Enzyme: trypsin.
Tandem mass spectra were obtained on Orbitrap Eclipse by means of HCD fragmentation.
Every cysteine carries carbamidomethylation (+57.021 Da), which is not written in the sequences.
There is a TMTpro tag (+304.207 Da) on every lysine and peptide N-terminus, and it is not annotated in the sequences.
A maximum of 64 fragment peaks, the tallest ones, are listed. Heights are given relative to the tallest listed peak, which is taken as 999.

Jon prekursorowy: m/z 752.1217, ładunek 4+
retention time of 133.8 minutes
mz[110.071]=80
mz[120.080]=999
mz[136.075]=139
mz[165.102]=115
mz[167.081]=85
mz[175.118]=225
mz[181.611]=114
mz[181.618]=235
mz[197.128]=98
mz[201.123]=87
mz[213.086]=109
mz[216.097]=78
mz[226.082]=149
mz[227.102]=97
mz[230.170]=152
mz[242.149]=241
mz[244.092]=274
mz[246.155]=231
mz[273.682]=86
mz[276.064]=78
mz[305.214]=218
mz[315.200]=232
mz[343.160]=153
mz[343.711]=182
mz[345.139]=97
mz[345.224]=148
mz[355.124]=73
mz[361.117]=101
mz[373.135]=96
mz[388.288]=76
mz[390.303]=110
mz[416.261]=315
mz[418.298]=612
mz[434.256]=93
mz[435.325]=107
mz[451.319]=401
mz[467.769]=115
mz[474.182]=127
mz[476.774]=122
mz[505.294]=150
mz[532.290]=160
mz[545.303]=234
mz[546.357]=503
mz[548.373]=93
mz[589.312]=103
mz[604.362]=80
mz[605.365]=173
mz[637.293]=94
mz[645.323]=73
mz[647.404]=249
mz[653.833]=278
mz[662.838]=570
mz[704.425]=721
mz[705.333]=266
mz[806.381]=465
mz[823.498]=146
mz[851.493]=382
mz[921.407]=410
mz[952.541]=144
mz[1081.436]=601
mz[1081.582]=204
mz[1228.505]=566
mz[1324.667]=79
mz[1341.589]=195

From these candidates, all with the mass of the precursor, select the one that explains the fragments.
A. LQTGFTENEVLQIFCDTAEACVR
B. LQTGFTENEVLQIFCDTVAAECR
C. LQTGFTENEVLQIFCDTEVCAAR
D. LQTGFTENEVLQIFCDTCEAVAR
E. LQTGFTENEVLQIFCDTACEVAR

The answer is LQTGFTENEVLQIFCDTCEAVAR, option D. Count the b and y ions that match: 15 for A, 15 for B, 16 for C, 19 for D and 17 for E.

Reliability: very high
Explained peaks:
120.080 immonium F
704.425 b4
418.298 b1
1081.436 y9
1228.505 y10
546.357 b2
806.381 y7
921.407 y8
851.493 b5
416.261 y4
244.092 internal EN
705.333 y6
647.404 b3
242.149 internal LQ
545.303 y5
246.155 y2
175.118 y1
305.214 intact tag
1081.582 b7
1341.589 y11
343.160 internal NEV
226.082 internal EN-H2O
345.224 y3
823.498 a5
952.541 b6
474.182 internal TENE
390.303 a1
361.117 internal CEA
345.139 internal TEN
373.135 internal ENE
1324.667 b9
276.064 internal CD
216.097 internal EN-CO
355.124 internal ENE-H2O